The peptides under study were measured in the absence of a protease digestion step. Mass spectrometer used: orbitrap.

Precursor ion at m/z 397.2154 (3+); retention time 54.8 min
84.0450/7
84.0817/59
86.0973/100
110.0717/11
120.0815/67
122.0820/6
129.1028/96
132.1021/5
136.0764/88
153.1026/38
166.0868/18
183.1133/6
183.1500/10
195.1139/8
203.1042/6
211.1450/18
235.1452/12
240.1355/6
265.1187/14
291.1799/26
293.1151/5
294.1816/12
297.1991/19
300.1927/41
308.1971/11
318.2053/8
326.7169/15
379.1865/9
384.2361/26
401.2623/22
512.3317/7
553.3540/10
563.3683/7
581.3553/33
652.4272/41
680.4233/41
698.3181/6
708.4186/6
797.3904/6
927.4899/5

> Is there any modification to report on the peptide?
Negative.

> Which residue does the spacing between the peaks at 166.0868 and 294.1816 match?
The gap equals 128.0948 and corresponds to lysine (K), which has a residue mass of 128.0950.

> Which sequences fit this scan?
#1 VYENKYVKF (98%)

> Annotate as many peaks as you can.
y1: 166.0868
y2: 294.1816
y7: 927.4899
b6: 797.3904
a2: 235.1452
Imm-E-H2O: 84.0450
Imm-K-NH3: 84.0817
Imm-F: 120.0815
Imm-Y: 136.0764

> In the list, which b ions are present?
b6.

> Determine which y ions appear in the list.
y1, y2 and y7.